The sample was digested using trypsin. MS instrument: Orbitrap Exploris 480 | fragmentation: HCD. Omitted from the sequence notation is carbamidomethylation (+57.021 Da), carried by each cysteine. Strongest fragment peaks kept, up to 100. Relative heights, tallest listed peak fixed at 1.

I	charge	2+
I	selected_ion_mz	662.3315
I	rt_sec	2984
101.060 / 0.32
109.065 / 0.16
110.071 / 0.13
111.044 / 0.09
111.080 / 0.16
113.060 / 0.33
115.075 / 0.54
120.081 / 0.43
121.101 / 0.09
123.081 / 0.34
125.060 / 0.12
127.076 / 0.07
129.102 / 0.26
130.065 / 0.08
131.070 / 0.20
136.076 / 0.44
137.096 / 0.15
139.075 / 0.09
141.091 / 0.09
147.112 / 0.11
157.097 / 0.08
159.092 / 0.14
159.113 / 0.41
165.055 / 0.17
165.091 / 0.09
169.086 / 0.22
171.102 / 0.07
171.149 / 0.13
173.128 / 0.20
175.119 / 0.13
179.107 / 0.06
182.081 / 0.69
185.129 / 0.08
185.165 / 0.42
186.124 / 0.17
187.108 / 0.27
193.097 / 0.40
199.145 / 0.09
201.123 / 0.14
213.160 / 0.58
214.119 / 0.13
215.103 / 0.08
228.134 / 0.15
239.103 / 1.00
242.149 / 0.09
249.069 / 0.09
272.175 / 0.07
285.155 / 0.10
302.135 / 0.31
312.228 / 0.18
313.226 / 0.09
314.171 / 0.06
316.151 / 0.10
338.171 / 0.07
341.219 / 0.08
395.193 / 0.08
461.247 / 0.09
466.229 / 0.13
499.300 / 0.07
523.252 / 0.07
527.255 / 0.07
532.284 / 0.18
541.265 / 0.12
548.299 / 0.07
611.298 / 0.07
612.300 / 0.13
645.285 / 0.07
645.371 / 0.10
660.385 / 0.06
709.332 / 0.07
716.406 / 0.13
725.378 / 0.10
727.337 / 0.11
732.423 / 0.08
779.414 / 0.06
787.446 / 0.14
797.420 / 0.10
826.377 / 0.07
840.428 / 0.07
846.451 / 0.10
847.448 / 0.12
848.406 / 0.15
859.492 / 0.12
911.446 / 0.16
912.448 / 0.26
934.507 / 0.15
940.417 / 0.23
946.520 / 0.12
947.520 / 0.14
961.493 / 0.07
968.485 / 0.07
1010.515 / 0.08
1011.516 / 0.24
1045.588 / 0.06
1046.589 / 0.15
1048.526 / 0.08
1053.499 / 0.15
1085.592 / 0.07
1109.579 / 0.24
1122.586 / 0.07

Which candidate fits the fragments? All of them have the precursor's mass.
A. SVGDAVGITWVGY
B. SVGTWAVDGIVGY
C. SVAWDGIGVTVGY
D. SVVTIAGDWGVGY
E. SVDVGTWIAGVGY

Best fit: E

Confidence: confident
Fragment matches: 136.076 immonium Y, 159.092 immonium W, 159.113 a2, 182.081 y1, 187.108 b2, 214.119 int. GVG, 228.134 int. AGV, 239.103 y2, 242.149 int. IAG, 285.155 int. AGVG, 302.135 b3, 314.171 int. VDV, 338.171 y3, 341.219 int. IAGV, 395.193 y4, 466.229 y5, 541.265 b6-18, 727.337 b7-18, 840.428 b8-18, 968.485 b10-18